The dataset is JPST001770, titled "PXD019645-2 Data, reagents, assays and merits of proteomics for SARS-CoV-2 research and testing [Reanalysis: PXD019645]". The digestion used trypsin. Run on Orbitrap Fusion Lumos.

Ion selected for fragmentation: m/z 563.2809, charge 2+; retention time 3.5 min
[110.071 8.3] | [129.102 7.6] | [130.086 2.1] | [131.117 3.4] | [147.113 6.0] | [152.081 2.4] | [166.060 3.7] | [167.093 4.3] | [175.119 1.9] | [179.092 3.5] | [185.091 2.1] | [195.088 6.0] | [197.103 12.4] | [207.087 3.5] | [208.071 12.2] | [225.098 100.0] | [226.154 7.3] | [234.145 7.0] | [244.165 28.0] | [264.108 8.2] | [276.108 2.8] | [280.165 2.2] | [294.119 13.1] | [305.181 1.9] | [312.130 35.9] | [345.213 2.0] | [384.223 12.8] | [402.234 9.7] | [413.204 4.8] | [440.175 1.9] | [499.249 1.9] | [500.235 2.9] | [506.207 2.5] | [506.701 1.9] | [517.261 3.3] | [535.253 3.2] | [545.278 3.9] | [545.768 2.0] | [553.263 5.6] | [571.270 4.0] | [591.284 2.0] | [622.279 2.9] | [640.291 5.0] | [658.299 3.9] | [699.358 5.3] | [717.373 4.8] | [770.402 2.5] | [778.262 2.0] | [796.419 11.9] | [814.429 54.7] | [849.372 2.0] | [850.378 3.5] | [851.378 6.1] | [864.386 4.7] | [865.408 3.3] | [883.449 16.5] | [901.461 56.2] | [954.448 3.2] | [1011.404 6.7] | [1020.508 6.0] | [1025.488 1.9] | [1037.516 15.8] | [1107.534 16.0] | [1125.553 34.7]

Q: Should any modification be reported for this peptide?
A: None to report.

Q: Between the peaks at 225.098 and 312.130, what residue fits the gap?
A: Taking the difference yields 87.032, in agreement with serine (S), residue mass 87.032.

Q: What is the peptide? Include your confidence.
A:
1) SHSPSIDGTPK (0.99)

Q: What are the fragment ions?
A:
y1 147.113
y2 244.165
y3 345.213
y4 402.234
y5 517.261
y7 717.373
y8 814.429
y9 901.461
b2 225.098
b3 312.130
y1-H2O 129.102
y1-NH3 130.086
y2-H2O 226.154
y4-H2O 384.223
y5-H2O 499.249
y5-NH3 500.235
y8-H2O 796.419
y9-H2O 883.449
y10-H2O 1020.508
b2-H2O 207.087
b3-H2O 294.119
b6-H2O 591.284
b9-H2O 864.386
a2 197.103
precursor 1125.553
SP internal 185.091
PSID internal 413.204
PSIDGT internal 571.270
immonium H 110.071